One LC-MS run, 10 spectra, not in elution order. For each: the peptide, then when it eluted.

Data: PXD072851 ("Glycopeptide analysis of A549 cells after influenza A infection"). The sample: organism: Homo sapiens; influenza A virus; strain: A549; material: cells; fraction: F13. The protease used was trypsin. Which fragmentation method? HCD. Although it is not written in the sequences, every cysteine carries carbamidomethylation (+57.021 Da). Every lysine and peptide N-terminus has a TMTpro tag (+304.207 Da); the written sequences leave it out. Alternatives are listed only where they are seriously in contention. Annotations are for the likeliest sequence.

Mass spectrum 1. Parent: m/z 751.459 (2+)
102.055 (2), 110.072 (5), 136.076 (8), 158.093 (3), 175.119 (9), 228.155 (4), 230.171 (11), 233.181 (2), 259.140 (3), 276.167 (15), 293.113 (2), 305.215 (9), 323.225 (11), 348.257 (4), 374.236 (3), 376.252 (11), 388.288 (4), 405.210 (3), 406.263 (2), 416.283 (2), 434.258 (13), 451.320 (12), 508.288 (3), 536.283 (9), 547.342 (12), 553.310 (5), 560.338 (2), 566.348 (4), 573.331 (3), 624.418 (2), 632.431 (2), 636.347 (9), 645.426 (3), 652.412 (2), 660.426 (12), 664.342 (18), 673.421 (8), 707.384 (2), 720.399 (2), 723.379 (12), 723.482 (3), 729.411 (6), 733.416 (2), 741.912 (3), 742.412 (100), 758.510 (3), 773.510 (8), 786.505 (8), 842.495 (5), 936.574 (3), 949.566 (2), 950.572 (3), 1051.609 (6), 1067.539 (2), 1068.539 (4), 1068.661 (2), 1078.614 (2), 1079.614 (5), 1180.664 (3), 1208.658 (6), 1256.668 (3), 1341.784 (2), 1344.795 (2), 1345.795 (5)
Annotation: 451.320 (y1 +K) | 566.348 (y2 +D) | 729.411 (y3 +Y) | 842.495 (y4 +L) | 1068.661 (y6 +LI) | 434.258 (b1 +E) | 547.342 (b2 +L) | 660.426 (b3 +I) | 773.510 (b4 +L) | 936.574 (b5 +Y) | 1051.609 (b6 +D) | 406.263 (a1) | 632.431 (a3) | 102.055 (E immonium) | 136.076 (Y immonium) | 305.215 (cleaved tag)
Call: ELILYDK
Est. probability: 99%
Other possibilities: nothing close
tR = 77.5 min

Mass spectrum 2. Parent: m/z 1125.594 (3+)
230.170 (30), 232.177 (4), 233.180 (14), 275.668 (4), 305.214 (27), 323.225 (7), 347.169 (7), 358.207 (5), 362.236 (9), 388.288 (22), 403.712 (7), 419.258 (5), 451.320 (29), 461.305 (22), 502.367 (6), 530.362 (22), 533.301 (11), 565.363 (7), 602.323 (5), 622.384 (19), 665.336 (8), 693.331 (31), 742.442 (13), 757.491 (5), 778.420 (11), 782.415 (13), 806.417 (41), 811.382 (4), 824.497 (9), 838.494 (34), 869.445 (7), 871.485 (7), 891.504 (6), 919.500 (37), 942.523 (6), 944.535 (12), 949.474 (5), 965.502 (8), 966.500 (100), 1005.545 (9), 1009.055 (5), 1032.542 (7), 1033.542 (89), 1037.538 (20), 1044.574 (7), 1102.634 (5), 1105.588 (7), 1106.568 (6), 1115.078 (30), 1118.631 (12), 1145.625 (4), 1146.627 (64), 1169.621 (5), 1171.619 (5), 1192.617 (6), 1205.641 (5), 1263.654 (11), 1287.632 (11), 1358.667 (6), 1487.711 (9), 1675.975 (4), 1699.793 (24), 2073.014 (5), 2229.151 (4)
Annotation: 451.320 (y1 +K) | 565.363 (y2 +N) | 622.384 (y3 +G) | 782.415 (y4 +C) | 869.445 (y5 +S) | 966.500 (y6 +P) | 1037.538 (y7 +A) | 1287.632 (y9 +YS) | 1358.667 (y10 +A) | 1487.711 (y11 +E) | 1699.793 (y13 +PD) | 2229.151 (y15 +PK) | 1115.078 (y15++) | 1171.619 (y16++ +I) | 362.236 (b1 +G) | 419.258 (b2 +G) | 533.301 (b3 +N) | 693.331 (b4 +C) | 806.417 (b5 +L) | 919.500 (b6 +L) | 1033.542 (b7 +N) | 1146.627 (b8 +I) | 1675.975 (b10 +PK) | 838.494 (b10++) | 944.535 (b12++ +PD) | 1009.055 (b13++ +E) | 1044.574 (b14++ +A) | 1169.621 (b16++ +YS) | 949.474 (y6-NH3) | 1106.568 (y8-H2O) | 665.336 (a4) | 778.420 (a5) | 891.504 (a6) | 1005.545 (a7) | 1118.631 (a8) | 502.367 (internal PK-CO) | 530.362 (internal PK) | 742.442 (internal PKPD) | 757.491 (internal NIPK) | 871.485 (internal PKPDE) | 942.523 (internal PKPDEA) | 305.214 (cleaved tag)
Call: GGNCLLNIPKPDEAYSAPSCGNK
Est. probability: 99%
Other possibilities: nothing close
tR = 79.8 min

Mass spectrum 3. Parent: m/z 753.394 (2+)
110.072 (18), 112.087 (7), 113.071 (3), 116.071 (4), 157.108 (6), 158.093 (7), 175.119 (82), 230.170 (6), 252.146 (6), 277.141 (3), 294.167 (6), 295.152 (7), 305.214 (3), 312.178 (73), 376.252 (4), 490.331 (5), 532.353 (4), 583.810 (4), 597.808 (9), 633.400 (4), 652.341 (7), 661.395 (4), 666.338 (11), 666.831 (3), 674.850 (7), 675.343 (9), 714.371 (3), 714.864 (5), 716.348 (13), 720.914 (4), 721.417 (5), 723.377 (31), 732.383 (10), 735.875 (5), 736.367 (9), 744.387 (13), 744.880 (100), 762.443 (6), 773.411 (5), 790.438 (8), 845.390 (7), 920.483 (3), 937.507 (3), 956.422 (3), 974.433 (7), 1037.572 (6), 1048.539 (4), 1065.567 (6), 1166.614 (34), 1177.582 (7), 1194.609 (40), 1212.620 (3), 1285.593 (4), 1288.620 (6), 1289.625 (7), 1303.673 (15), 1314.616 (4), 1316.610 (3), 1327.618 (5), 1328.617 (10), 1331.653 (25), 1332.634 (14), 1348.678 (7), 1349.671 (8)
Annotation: 175.119 (y1 +R) | 312.178 (y2 +H) | 716.348 (y5 +FQE) | 845.390 (y6 +E) | 974.433 (y7 +E) | 376.252 (b1 +A) | 532.353 (b2 +R) | 661.395 (b3 +E) | 790.438 (b4 +E) | 937.507 (b5 +F) | 1065.567 (b6 +Q) | 1194.609 (b7 +E) | 597.808 (b7++) | 666.338 (b8++ +H) | 157.108 (y1-H2O) | 158.093 (y1-NH3) | 294.167 (y2-H2O) | 295.152 (y2-NH3) | 956.422 (y7-H2O) | 773.411 (b4-NH3) | 920.483 (b5-NH3) | 1048.539 (b6-NH3) | 1177.582 (b7-NH3) | 633.400 (a3) | 762.443 (a4) | 1037.572 (a6) | 1166.614 (a7) | 744.387 (parent-H2O++) | 744.880 (parent-NH3++) | 110.072 (H immonium) | 112.087 (R-NH3 immonium) | 305.214 (cleaved tag)
Call: AREEFQEHR
Est. probability: 99%
Other possibilities: nothing close
tR = 16.5 min

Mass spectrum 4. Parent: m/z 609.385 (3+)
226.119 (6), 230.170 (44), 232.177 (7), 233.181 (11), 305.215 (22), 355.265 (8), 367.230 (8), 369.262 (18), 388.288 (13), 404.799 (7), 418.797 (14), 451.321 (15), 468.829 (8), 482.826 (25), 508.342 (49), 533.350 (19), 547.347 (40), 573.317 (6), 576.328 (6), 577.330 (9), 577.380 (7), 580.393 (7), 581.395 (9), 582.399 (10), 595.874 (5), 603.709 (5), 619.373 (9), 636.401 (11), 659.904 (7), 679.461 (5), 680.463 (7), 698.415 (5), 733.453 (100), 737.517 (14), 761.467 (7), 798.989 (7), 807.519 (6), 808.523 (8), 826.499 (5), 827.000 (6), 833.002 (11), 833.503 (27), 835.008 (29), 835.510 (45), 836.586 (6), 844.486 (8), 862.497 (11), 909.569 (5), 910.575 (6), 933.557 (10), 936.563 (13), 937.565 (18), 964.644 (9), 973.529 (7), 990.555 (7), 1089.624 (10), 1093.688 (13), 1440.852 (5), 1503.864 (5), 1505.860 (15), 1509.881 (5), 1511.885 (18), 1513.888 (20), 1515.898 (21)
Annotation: 451.321 (y1 +K) | 508.342 (y2 +G) | 636.401 (y3 +Q) | 733.453 (y4 +P) | 367.230 (y4++) | 862.497 (y5 +E) | 990.555 (y6 +Q) | 1089.624 (y7 +V) | 737.517 (b1 +K) | 369.262 (b1++) | 836.586 (b2 +V) | 418.797 (b2++) | 964.644 (b3 +Q) | 482.826 (b3++) | 1093.688 (b4 +E) | 547.347 (b4++) | 595.874 (b5++ +P) | 659.904 (b6++ +Q) | 619.373 (y3-NH3) | 844.486 (y5-H2O) | 973.529 (y6-NH3) | 603.709 (parent-NH3+++) | 226.119 (internal PQ) | 305.215 (cleaved tag)
Call: KVQEPQGK
Est. probability: 99%
Other possibilities: nothing close
tR = 26.8 min

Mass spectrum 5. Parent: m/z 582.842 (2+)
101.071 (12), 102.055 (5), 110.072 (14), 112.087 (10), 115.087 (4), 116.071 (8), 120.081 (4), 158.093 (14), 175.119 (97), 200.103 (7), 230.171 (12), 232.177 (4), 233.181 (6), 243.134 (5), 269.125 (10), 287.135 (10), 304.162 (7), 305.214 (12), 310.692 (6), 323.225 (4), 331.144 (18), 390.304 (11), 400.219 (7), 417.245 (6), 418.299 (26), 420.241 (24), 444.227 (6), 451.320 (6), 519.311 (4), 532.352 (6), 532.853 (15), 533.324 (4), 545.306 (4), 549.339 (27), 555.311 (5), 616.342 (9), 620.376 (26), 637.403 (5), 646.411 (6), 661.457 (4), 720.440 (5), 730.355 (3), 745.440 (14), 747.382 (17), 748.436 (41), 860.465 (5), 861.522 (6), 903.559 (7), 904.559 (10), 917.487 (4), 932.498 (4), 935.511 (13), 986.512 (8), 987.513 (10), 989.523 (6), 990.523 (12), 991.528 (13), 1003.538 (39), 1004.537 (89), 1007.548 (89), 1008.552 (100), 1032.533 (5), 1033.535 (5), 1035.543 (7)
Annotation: 175.119 (y1 +R) | 304.162 (y2 +E) | 417.245 (y3 +I) | 545.306 (y4 +Q) | 616.342 (y5 +A) | 747.382 (y6 +M) | 418.299 (b1 +I) | 549.339 (b2 +M) | 620.376 (b3 +A) | 748.436 (b4 +Q) | 861.522 (b5 +I) | 158.093 (y1-NH3) | 287.135 (y2-NH3) | 400.219 (y3-NH3) | 730.355 (y6-NH3) | 390.304 (a1) | 720.440 (a4) | 331.144 (internal MAQ) | 444.227 (internal MAQI) | 101.071 (Q immonium) | 102.055 (E immonium) | 112.087 (R-NH3 immonium) | 305.214 (cleaved tag)
Call: IMAQIER
Est. probability: 99%
Other possibilities: nothing close
tR = 56.3 min

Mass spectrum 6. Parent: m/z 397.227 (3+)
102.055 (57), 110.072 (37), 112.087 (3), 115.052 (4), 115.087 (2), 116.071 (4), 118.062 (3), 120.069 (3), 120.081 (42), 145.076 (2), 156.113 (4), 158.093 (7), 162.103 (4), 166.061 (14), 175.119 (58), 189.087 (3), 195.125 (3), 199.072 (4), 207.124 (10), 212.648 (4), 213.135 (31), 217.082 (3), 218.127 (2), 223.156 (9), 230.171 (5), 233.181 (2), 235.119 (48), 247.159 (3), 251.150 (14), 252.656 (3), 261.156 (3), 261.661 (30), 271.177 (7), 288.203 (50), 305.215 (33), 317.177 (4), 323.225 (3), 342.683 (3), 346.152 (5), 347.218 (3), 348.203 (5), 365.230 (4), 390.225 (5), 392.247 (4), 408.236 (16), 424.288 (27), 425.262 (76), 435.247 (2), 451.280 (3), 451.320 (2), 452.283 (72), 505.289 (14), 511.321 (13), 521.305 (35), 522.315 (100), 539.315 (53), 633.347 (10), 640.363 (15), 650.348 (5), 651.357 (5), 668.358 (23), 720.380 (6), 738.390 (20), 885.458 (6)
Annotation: 175.119 (y1 +R) | 288.203 (y2 +L) | 425.262 (y3 +H) | 213.135 (y3++) | 522.315 (y4 +P) | 261.661 (y4++) | 651.357 (y5 +E) | 738.390 (y6 +S) | 452.283 (b1 +F) | 539.315 (b2 +S) | 668.358 (b3 +E) | 158.093 (y1-NH3) | 271.177 (y2-NH3) | 408.236 (y3-NH3) | 505.289 (y4-NH3) | 633.347 (y5-H2O) | 317.177 (y5-H2O++) | 720.380 (y6-H2O) | 521.305 (b2-H2O) | 650.348 (b3-H2O) | 424.288 (a1) | 511.321 (a2) | 640.363 (a3) | 189.087 (internal SE-CO) | 199.072 (internal SE-H2O) | 207.124 (internal PH-CO) | 217.082 (internal SE) | 223.156 (internal HL-CO) | 235.119 (internal PH) | 251.150 (internal HL) | 348.203 (internal PHL) | 102.055 (E immonium) | 110.072 (H immonium) | 112.087 (R-NH3 immonium) | 120.081 (F immonium) | 305.215 (cleaved tag)
Call: FSEPHLR
Est. probability: 99%
Other possibilities: nothing close
tR = 38.2 min

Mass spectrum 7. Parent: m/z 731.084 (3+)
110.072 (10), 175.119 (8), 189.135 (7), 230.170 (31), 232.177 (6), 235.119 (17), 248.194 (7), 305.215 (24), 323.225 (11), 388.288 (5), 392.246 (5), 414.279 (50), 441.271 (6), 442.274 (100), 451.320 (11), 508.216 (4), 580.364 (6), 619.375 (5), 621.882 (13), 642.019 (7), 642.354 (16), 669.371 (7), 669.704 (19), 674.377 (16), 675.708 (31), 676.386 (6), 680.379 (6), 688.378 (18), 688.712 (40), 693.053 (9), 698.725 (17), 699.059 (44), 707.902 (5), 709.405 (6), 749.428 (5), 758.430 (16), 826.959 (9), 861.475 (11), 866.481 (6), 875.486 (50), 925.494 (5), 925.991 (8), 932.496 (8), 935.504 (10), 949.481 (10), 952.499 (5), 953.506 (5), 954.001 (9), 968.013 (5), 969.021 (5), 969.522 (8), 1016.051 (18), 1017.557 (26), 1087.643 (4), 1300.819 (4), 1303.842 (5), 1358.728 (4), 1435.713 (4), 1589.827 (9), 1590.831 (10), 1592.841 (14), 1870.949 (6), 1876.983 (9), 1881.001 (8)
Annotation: 451.320 (y1 +K) | 580.364 (y2 +E) | 709.405 (y3 +E) | 621.882 (y5++ +TK) | 707.902 (y7++ +GD) | 758.430 (y8++ +T) | 826.959 (y9++ +H) | 875.486 (y10++ +P) | 442.274 (b1 +H) | 676.386 (b3 +PH) | 949.481 (b6 +TGD) | 749.428 (y8-H2O++) | 866.481 (y10-H2O++) | 414.279 (a1) | 508.216 (internal PHTGD) | 110.072 (H immonium) | 305.215 (cleaved tag)
Call: HPHTGDTKEEK
Est. probability: 99%
Other possibilities: nothing close
tR = 16.5 min

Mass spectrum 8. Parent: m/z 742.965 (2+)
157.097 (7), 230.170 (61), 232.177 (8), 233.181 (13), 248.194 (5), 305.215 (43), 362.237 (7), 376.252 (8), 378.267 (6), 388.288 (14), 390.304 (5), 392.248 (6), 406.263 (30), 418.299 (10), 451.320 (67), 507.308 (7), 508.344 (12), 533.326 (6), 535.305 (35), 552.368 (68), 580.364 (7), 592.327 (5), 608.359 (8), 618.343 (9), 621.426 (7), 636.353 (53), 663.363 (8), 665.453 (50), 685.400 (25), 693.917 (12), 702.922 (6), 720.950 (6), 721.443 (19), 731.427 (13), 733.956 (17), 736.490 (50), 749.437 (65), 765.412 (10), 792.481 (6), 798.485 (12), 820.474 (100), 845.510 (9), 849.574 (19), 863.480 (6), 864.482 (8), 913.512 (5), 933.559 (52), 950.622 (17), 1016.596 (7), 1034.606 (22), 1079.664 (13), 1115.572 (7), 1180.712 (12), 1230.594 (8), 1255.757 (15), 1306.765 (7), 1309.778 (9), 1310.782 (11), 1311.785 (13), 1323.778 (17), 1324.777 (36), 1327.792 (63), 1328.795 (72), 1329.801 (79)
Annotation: 451.320 (y1 +K) | 552.368 (y2 +T) | 665.453 (y3 +L) | 736.490 (y4 +A) | 849.574 (y5 +L) | 950.622 (y6 +T) | 1079.664 (y7 +E) | 406.263 (b1 +T) | 535.305 (b2 +E) | 636.353 (b3 +T) | 749.437 (b4 +L) | 820.474 (b5 +A) | 933.559 (b6 +L) | 1034.606 (b7 +T) | 618.343 (b3-H2O) | 731.427 (b4-H2O) | 1016.596 (b7-H2O) | 378.267 (a1) | 507.308 (a2) | 608.359 (a3) | 721.443 (a4) | 792.481 (a5) | 733.956 (parent-H2O++) | 305.215 (cleaved tag)
Call: TETLALTK
Est. probability: 99%
Other possibilities: nothing close
tR = 61.3 min

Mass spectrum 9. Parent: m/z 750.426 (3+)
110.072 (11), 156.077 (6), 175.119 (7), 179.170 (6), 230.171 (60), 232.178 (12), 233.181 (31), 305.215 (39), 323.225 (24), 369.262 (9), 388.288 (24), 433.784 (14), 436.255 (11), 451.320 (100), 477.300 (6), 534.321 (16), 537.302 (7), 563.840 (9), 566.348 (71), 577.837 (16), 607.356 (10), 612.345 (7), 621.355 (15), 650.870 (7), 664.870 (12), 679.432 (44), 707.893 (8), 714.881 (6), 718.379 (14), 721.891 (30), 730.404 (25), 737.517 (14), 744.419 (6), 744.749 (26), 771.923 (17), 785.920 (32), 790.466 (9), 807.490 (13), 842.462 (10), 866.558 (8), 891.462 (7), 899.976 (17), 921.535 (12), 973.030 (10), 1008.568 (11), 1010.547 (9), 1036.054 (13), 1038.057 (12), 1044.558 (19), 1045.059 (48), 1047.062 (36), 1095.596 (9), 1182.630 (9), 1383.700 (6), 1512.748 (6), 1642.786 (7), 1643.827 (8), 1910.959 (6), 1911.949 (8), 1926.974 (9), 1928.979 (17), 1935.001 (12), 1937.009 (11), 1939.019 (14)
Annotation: 451.320 (y1 +K) | 566.348 (y2 +D) | 679.432 (y3 +L) | 807.490 (y4 +Q) | 921.535 (y5 +N) | 1008.568 (y6 +S) | 1095.596 (y7 +S) | 1182.630 (y8 +S) | 1383.700 (y10 +SN) | 1512.748 (y11 +E) | 737.517 (b1 +K) | 369.262 (b1++) | 866.558 (b2 +E) | 433.784 (b2++) | 477.300 (b3++ +S) | 534.321 (b4++ +N) | 577.837 (b5++ +S) | 621.355 (b6++ +S) | 664.870 (b7++ +S) | 721.891 (b8++ +N) | 785.920 (b9++ +Q) | 842.462 (b10++ +L) | 899.976 (b11++ +D) | 790.466 (y4-NH3) | 612.345 (b6-H2O++) | 891.462 (b11-NH3++) | 744.419 (parent-H2O+++) | 744.749 (parent-NH3+++) | 305.215 (cleaved tag)
Call: KESNSSSNQLDK
Est. probability: 99%
Other possibilities: nothing close
tR = 26.8 min

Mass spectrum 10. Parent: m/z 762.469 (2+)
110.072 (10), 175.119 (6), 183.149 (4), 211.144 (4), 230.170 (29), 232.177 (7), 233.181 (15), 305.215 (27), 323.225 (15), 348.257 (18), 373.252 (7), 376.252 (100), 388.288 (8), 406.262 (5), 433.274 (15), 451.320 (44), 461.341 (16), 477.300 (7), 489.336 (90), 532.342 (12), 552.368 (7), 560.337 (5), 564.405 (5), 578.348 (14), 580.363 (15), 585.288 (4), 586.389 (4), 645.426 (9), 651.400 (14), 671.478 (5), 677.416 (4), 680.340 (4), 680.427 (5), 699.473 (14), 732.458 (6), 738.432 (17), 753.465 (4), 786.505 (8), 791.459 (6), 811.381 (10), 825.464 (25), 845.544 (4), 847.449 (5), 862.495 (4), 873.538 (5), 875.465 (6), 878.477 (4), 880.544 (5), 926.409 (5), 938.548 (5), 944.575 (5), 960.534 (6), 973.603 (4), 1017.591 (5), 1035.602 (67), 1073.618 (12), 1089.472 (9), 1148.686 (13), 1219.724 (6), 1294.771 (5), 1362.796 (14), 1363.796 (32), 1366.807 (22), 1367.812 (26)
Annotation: 451.320 (y1 +K) | 580.363 (y2 +E) | 651.400 (y3 +A) | 738.432 (y4 +S) | 825.464 (y5 +S) | 938.548 (y6 +L) | 1035.602 (y7 +P) | 1148.686 (y8 +L) | 376.252 (b1 +A) | 489.336 (b2 +L) | 586.389 (b3 +P) | 699.473 (b4 +L) | 786.505 (b5 +S) | 873.538 (b6 +S) | 944.575 (b7 +A) | 1073.618 (b8 +E) | 1017.591 (y7-H2O) | 348.257 (a1) | 461.341 (a2) | 671.478 (a4) | 753.465 (parent-H2O++) | 183.149 (internal LP-CO) | 211.144 (internal LP) | 585.288 (internal PLSSAE) | 305.215 (cleaved tag)
Call: ALPLSSAEK
Est. probability: 99%
Other possibilities: nothing close
Apparently also in the isolation window: QVISLQTK, 2+, precursor 762.99. Ions: 532.342 (b2) | 552.368 (y2) | 645.426 (b3) | 680.427 (y3) | 732.458 (b4) | 845.544 (b5) | 880.544 (y5) | 973.603 (b6)
tR = 60.8 min